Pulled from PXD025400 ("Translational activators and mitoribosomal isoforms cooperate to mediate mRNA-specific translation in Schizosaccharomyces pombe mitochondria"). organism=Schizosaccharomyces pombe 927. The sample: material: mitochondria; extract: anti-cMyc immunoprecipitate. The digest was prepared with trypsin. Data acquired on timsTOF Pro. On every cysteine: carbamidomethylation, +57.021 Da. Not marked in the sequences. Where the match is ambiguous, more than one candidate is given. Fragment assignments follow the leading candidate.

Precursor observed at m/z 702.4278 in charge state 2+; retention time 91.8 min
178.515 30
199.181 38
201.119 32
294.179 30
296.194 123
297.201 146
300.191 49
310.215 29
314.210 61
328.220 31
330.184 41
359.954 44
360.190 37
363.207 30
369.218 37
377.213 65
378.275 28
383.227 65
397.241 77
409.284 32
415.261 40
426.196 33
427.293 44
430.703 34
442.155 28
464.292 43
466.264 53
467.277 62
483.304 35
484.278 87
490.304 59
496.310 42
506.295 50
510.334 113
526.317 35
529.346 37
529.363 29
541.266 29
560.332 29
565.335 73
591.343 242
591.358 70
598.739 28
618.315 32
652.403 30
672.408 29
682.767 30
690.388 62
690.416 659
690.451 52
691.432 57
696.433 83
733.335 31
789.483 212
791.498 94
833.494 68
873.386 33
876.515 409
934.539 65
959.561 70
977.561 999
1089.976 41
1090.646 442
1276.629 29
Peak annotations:
* 977.561 = y9
* 690.416 = y6
* 1090.646 = y10
* 876.515 = y8
* 591.343 = y5
* 789.483 = y7
* 296.194 = b3-H2O
* 510.334 = b5-H2O
* 696.433 = b7-H2O
* 959.561 = y9-H2O
* 377.213 = y3
* 314.210 = b3
* 490.304 = y4
* 300.191 = internal-VVT
* 427.293 = b4
* 360.190 = y3-NH3
* 409.284 = b4-H2O
* 672.408 = y6-H2O
Leading candidate: LSILTSVVTLTTR [almost certain]
Mods: none
Formula: C62H114N16O20
Monoisotopic mass: 1402.8395 Da
Error: +1.1 ppm
Explained intensity: 64%
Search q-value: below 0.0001
Protein: Eukaryotic translation initiation factor 3 subunit M (eif3m, Q09722)
Protein positions: 133-145
Measured neutral mass: 1402.841 Da
Residues the ladder does not order: L1-I3, T11-R13